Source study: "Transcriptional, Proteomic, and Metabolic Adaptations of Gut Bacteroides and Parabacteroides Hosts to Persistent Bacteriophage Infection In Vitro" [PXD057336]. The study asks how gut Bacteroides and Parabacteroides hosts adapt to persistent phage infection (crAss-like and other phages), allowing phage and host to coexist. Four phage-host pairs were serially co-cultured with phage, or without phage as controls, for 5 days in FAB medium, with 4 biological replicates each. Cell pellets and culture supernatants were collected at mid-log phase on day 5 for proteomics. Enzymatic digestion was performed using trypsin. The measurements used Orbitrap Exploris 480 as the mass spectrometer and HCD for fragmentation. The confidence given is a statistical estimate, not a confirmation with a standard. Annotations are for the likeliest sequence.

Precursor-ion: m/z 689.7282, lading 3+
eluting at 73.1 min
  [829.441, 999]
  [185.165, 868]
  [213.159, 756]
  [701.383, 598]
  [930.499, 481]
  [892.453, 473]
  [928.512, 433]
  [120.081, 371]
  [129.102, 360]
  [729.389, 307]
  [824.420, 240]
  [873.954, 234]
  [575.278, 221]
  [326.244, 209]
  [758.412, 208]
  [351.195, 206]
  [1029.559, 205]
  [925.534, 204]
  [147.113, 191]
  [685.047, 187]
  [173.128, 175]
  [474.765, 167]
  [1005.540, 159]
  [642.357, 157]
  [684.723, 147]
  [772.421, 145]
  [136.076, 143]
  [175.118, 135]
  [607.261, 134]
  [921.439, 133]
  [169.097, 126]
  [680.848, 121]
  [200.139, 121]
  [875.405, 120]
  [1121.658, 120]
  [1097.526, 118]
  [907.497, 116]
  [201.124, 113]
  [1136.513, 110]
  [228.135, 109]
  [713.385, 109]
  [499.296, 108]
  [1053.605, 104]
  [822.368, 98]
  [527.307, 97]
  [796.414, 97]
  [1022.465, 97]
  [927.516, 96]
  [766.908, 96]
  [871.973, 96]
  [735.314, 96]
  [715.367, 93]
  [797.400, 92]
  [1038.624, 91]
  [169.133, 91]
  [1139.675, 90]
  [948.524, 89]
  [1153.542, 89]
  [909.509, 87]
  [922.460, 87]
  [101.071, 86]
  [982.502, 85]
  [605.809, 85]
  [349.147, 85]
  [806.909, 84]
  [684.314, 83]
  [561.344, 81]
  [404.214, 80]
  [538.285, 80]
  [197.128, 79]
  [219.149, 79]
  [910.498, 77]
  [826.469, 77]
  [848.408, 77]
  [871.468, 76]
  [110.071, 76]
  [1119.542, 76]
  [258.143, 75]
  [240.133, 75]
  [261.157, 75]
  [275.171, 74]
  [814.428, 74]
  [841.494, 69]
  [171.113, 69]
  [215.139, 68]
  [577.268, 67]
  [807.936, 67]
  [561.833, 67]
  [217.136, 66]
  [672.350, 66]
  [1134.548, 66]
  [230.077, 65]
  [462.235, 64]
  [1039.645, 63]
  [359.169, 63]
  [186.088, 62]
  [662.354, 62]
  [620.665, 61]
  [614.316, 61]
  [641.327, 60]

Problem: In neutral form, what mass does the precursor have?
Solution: From (m/z − 1.00728) × 3 we get 2066.163 Da.

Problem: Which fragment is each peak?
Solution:
  147.113 y1
  275.171 y3
  404.214 y4
  701.383 y7
  351.195 y7²⁺
  772.421 y8
  829.441 y9
  928.512 y10
  1029.559 y11
  871.468 y18²⁺
  213.159 b2
  326.244 b3
  925.534 b9
  1038.624 b10
  1139.675 b11
  129.102 y1-H2O
  200.139 y2-H2O
  201.124 y2-NH3
  258.143 y3-NH3
  910.498 y10-H2O
  1121.658 b11-H2O
  185.165 a2
  228.135 internal VGA
  871.973 y18²⁺+i

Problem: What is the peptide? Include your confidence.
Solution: VLLVDKEGAITVGAPTVEGAK
Probability correct: 99%

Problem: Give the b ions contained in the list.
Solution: b2, b3, b9, b10 and b11.

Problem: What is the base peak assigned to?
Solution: Peak m/z 829.441 -> y9: the last 9 residues (GAPTVEGAK), charge 1+.

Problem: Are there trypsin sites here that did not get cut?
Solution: n = 1; after K6.

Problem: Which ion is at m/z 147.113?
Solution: The peak at m/z 147.113 is y1: the last residue (K), charge 1+.